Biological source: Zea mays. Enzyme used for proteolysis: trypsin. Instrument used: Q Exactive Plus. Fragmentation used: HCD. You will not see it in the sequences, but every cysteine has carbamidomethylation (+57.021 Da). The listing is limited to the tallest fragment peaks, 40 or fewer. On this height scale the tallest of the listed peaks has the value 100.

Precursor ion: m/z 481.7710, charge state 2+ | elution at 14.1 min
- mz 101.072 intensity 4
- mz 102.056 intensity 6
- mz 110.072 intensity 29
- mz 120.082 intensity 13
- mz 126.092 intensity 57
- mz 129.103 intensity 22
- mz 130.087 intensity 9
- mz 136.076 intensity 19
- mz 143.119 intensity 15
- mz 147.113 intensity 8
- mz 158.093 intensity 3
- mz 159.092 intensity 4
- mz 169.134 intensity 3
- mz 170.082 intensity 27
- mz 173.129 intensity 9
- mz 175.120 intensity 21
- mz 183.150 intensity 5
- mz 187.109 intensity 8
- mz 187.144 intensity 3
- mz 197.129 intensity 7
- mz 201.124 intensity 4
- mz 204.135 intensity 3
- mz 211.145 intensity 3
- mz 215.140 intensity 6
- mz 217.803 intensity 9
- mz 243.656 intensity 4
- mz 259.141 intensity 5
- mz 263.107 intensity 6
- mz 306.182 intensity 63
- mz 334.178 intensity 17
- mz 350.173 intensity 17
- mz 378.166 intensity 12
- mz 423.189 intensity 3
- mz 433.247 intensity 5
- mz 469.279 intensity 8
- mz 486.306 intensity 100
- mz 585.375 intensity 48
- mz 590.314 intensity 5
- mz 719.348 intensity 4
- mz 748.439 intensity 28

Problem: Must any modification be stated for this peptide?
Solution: Yes, it carries malonylation on K1.

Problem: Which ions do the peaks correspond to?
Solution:
175.120,y1 +R
486.306,y4 +PIT
243.656,y4 2+
585.375,y5 +V
748.439,y6 +Y
378.166,b2 +K[Malonyl]Y
158.093,y1-NH3
259.141,y2-NH3
469.279,y4-NH3
187.109,a1
350.173,a2
169.134,int VP-CO
183.150,int PI-CO
187.144,int IT-CO
197.129,int VP
211.145,int PI
215.140,int IT
136.076,imm(Y)

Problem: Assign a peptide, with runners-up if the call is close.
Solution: {"K[Malonyl]YVPITR": "99%"}

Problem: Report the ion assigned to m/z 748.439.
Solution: You are looking at y6 at m/z 748.439, which corresponds to the last 6 residues (YVPITR), charge 1+.

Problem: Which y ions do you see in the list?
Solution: y1, y4, y5 and y6.

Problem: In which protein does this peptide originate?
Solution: NAD(P)H-quinone oxidoreductase subunit 5, chloroplastic (ndhF, P46620), residues 389 to 395.

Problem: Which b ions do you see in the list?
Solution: b2.